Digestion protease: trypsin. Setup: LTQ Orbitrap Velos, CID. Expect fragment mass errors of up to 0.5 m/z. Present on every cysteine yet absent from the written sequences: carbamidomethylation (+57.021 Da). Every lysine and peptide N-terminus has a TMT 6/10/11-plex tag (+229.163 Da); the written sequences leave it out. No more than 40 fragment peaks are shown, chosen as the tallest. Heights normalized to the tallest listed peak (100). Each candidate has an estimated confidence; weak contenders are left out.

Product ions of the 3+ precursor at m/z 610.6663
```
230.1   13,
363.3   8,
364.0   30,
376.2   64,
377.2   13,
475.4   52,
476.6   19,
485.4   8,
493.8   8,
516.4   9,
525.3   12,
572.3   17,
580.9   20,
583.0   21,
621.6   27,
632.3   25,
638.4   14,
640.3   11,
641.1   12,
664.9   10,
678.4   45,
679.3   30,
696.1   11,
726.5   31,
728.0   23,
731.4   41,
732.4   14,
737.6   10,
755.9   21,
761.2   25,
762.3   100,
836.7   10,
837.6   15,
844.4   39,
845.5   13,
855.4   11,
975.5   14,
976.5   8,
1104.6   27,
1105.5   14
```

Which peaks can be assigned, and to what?
376.2: y1, 475.4: y2, 726.5: y4, 364.0: y4^2, 855.4: y5, 493.8: y6^2, 632.3: b4, 731.4: b5, 844.4: b6, 975.5: b7, 1104.6: b8, 621.6: b9^2, 678.4: b10^2, 728.0: b11^2, 572.3: y3-NH3, 837.6: y5-H2O, 377.2: y1 M+1, 732.4: b5 M+1, 845.5: b6 M+1, 976.5: b7 M+1, 1105.5: b8 M+1

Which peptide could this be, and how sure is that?
DTGEVLMEHNVK
ID confidence: 0.99

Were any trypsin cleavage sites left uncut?
Zero missed sites.

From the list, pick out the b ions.
b4, b5, b6, b7, b8, b9, b10 and b11.

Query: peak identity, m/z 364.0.
You are looking at y4^2 at m/z 364.0, which corresponds to the last 4 residues (HNVK), charge 2+.